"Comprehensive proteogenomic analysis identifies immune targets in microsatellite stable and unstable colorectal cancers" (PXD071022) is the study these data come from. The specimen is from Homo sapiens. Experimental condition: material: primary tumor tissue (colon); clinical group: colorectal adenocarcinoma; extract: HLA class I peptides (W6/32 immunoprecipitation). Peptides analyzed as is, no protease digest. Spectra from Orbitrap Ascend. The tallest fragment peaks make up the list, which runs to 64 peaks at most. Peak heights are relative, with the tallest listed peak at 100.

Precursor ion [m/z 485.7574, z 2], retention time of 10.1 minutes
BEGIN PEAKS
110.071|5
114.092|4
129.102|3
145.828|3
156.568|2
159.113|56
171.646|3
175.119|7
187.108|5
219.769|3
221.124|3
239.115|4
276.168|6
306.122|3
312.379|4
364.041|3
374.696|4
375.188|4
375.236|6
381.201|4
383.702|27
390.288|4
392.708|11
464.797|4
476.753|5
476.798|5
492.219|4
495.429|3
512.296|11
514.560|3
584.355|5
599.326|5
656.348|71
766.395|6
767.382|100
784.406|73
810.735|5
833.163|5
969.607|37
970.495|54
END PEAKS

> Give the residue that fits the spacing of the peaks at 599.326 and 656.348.
The residue matching the gap of 57.022 is glycine (G), residue mass 57.021.

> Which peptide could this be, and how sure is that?
SVQGSHVTR (99%)

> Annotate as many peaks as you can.
m/z 110.071: imm(H)
m/z 159.113: a2+
m/z 175.119: y1+
m/z 187.108: b2+
m/z 276.168: y2+
m/z 375.236: y3+
m/z 383.702: y7-H2O++
m/z 392.708: y7++
m/z 476.753: precursor-H2O++
m/z 512.296: y4+
m/z 599.326: y5+
m/z 656.348: y6+
m/z 766.395: y7-H2O+
m/z 767.382: y7-NH3+
m/z 784.406: y7+

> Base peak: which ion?
At m/z 767.382 the ion is y7-NH3+, which denotes the last 7 residues (QGSHVTR), charge 1+ after loss of ammonia.

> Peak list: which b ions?
b2.

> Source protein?
SEC14-like protein 1 (SEC14L1, Q92503), residues 619 to 627.

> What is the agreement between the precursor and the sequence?
Since the calculated m/z is 485.7569, the error works out to +1.1 ppm.